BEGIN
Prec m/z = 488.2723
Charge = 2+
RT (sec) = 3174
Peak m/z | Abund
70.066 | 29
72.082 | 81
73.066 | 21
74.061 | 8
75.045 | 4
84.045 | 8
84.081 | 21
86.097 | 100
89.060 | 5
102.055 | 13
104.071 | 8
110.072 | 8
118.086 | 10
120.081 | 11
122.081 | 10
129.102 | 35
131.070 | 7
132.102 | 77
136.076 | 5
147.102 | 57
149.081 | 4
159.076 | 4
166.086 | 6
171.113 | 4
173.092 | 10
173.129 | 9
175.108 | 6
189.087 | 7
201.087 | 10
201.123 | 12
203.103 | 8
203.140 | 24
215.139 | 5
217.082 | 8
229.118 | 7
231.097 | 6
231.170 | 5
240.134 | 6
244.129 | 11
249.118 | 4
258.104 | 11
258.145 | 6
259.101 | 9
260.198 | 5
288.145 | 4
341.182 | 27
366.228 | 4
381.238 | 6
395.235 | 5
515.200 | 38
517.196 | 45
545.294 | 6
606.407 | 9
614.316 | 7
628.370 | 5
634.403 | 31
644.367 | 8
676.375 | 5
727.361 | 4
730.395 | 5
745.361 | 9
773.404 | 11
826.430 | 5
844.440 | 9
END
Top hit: KDLSTVEAL
Estimated confidence: more likely than not
Close rivals: SEKTVVEAL, less likely
Another sequence also explains some of the peaks.
Neutral mass: 974.530 Da
Fragment matches (top candidate): immonium L/I (86.097); immonium V (72.082); y(1)+ (132.102); y(2)+ (203.140); immonium K-NH3 (84.081); immonium E (102.055); b(7)+ (773.404); b(2)+ (244.129); b(8)+ (844.440); immonium T (74.061); immonium E-H2O (84.045); b(6)+ (644.367); b(5)+ (545.294); b(8)-H2O+ (826.430)

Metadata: Origin (species): Homo sapiens. Sample details: strain: HMy2.C1R transfected with HLA-B*40:02; material: B lymphoblastoid cells; extract: HLA class I-bound peptides (W6/32 immunoaffinity, acid elution). The peptides were measured without protease digestion. These are HCD spectra acquired on Q Exactive.